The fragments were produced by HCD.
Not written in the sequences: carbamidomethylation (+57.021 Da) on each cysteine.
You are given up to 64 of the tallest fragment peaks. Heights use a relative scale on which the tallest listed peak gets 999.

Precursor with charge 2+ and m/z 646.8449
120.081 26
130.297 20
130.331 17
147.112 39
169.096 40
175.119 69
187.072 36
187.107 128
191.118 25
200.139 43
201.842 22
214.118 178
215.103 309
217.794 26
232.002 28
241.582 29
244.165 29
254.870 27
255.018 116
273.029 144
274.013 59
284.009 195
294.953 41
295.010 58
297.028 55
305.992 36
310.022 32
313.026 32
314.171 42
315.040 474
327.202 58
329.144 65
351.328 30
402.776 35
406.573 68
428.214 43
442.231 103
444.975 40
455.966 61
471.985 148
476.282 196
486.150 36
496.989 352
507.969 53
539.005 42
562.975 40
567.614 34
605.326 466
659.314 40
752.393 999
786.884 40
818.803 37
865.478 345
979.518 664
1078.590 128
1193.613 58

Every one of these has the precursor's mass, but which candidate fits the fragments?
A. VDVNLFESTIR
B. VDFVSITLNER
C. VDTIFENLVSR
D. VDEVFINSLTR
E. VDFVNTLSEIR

Best fit: A

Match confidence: 0.99
Identified fragments: 120.08 = imm. F, 175.12 = y1, 187.11 = a2, 214.12 = int. VN, 215.10 = b2, 314.17 = b3, 327.20 = int. VNL, 329.14 = int. DVN, 428.21 = b4, 442.23 = int. DVNL, 476.28 = y4, 605.33 = y5, 752.39 = y6, 865.48 = y7, 979.52 = y8, 1078.59 = y9, 1193.61 = y10